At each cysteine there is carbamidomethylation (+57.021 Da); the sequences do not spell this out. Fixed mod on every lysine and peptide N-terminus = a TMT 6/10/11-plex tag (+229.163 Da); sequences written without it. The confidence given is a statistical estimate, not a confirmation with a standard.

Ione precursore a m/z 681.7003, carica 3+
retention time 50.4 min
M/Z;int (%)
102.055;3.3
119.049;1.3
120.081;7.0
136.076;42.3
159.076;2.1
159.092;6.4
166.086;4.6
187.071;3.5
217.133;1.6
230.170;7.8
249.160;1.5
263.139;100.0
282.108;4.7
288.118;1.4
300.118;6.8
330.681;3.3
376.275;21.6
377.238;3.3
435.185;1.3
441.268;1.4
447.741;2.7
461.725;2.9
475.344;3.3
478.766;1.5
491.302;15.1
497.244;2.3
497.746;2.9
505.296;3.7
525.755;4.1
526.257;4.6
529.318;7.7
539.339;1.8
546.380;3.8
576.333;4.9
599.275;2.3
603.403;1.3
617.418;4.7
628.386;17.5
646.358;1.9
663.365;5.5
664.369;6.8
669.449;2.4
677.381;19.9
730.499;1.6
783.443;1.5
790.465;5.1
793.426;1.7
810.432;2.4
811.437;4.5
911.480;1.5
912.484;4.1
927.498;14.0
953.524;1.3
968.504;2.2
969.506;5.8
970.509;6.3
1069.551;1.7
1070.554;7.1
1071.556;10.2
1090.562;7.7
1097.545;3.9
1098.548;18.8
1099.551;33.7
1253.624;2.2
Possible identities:
  AIDVPSDYYLWDK (99%)
Precursor error: +1.2 ppm
Backbone bonds with an ion: 8 of 12
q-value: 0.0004
From protein: Universal stress protein (DQK91_15410, A0A6P1ZFV4)
Protein positions: 185-197
Ions assigned:
376.275,y1
491.302,y2
677.381,y3
790.465,y4
953.524,y5
529.318,b3
628.386,b4
927.498,b7
1090.562,b8
1253.624,b9
330.681,y3-17(2+)
282.108,PSD-18 internal
300.118,PSD internal
136.076,immonium Y
159.092,immonium W
230.170,cleaved tag

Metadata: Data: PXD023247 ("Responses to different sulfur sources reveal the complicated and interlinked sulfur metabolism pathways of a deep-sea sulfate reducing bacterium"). The sample comes from Oceanidesulfovibrio marinus. The sample: run type: fraction series; strain: CS1; material: cells. Peptides were generated by digestion with trypsin. Measured on Q Exactive Plus (HCD).